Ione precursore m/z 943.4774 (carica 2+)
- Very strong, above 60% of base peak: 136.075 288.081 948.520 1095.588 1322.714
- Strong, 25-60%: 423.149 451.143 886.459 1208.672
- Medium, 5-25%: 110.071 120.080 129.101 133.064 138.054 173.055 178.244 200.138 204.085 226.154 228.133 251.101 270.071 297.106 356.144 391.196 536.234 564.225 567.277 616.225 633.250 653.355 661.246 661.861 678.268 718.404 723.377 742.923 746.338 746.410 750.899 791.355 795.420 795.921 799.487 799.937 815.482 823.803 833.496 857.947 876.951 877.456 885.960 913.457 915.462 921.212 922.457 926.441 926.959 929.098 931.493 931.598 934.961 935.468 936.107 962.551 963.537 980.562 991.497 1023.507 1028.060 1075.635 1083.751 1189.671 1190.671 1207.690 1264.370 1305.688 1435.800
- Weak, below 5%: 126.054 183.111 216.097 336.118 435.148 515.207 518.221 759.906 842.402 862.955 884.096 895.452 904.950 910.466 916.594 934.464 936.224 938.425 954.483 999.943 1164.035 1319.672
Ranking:
#1 DGDYINIFPKRKAAYD, 0.99
Modifications: none
Formula: C86H128N22O26
Monoisotopic mass: 1884.9370 Da
Error: +1.7 ppm
Share of listed intensity explained: 72%
Source protein: Adhesion G protein-coupled receptor L4 (ADGRL4, Q9HBW9)
Order not shown by the fragments: P9-K10, K12-A13
Fragment assignments: 297.106 y2 | 567.277 y5 | 723.377 y6 | 948.520 y8 | 1095.588 y9 | 1208.672 y10 | 1322.714 y11 | 661.861 y11 2+ | 1435.800 y12 | 718.404 y12 2+ | 799.937 y13 2+ | 885.960 y15 2+ | 173.055 b2 | 288.081 b3 | 451.143 b4 | 564.225 b5 | 678.268 b6 | 791.355 b7 | 938.425 b8 | 1319.672 b11 | 759.906 b13 2+ | 795.420 b14 2+ | 876.951 b15 2+ | 931.493 y8-NH3 | 1190.671 y10-H2O | 1305.688 y11-NH3 | 653.355 y11-NH3 2+ | 270.071 b3-H2O | 661.246 b6-NH3 | 750.899 b13-H2O 2+ | 423.149 a4 | 536.234 a5 | 934.464 parent-H2O 2+ | 934.961 parent-NH3 2+ | 200.138 int(KA) | 226.154 int(PK) | 228.133 int(IN) | 336.118 int(GDY) | 391.196 int(YIN) | 120.080 immonium F | 136.075 immonium Y | 795.921 b14 2+ iso1 | 877.456 b15 2+ iso1 | 886.459 y15 2+ iso1 | 935.468 parent-NH3 2+ iso1

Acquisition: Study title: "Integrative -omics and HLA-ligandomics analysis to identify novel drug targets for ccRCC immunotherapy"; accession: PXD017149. The sample was taken from Homo sapiens. Sample conditions: material: tumor tissue; clinical group: clear cell renal cell carcinoma; extract: HLA class II peptides (Tü39 and L243 immunoprecipitation). Peptides analyzed as is, no protease digest. Data were collected with HCD fragmentation on LTQ Orbitrap.